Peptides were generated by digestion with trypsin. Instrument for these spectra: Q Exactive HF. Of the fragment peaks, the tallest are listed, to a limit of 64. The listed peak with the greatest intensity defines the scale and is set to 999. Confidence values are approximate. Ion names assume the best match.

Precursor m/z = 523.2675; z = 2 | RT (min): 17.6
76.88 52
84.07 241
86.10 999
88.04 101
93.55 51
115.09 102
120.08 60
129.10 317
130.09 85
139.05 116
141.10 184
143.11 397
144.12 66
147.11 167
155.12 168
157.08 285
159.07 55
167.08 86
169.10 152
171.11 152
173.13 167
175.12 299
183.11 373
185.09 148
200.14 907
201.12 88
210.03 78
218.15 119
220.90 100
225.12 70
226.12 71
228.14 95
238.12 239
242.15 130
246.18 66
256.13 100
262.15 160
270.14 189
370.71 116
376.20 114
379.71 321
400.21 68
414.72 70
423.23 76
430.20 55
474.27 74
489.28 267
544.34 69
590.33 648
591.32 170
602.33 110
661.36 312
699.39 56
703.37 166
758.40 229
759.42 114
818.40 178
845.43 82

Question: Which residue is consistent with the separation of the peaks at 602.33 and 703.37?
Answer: The spacing of 101.04 matches threonine (T), whose residue mass is 101.05.

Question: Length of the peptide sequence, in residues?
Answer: Number of residues: 10.

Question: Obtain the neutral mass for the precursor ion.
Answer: 1044.520 Da; that is (m/z − 1.00728) times 2.

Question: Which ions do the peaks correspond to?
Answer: 175.12 = y(1) | 474.27 = y(4) | 602.33 = y(6) | 703.37 = y(7) | 818.40 = y(8) | 228.14 = b(2) | 400.21 = y(3)-NH3 | 86.10 = immonium L/I | 88.04 = immonium D

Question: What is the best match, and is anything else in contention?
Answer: NIDTGAGLER 0.99

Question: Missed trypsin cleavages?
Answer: No.

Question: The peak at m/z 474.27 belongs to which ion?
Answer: m/z 474.27 is identified as y(4), representing the last 4 residues (GLER), charge 1+.

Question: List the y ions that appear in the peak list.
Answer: y1, y4, y6, y7 and y8.

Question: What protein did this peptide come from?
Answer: Alanine--tRNA ligase (alaS, Q04JW5, Streptococcus pneumoniae), residues 227 to 236.